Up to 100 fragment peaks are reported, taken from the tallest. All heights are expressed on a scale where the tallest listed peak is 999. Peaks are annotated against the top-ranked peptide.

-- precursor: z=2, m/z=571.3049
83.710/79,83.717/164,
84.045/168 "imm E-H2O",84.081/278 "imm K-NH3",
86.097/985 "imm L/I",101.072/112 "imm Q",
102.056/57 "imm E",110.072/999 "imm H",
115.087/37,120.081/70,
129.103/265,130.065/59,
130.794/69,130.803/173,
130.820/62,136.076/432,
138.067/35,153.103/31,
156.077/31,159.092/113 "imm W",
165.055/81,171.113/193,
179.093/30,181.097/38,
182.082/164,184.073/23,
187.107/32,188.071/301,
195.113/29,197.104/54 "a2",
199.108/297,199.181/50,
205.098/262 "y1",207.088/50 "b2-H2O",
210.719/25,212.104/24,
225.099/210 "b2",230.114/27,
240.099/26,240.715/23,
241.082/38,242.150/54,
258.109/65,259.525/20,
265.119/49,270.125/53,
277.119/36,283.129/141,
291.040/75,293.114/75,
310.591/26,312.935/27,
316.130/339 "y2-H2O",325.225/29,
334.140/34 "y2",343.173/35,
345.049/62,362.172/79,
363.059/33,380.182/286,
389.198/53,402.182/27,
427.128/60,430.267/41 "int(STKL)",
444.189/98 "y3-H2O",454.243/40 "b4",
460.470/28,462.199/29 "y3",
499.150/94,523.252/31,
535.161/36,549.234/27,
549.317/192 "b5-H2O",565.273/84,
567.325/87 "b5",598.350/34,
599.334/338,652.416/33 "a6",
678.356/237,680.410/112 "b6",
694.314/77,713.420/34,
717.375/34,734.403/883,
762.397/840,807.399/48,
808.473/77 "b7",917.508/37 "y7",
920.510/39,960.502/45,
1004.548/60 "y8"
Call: HSTKLIQEW
Probability: 0.99
PTMs: none
Elemental formula: C52H80N14O15
Calculated mass: 1140.5928 Da
Matched intensity: 39%
Bonds covered: 7 of 8
From protein: Bifunctional UDP-N-acetylglucosamine 2-epimerase/N-acetylmannosamine kinase (GNE, Q9Y223)
Position in protein: 487-495
Measured neutral mass: 1140.595 Da

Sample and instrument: The sample is from Homo sapiens. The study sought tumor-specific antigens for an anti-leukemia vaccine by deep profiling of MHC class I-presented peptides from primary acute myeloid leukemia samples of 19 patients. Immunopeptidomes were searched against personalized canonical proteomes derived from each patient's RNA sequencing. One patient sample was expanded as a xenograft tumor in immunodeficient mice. Conditions of this sample: material: leukemic blasts; clinical group: acute myeloid leukemia; extract: MHC class I peptides. Undigested sample; no protease applied. For these measurements the instrument was Q Exactive HF.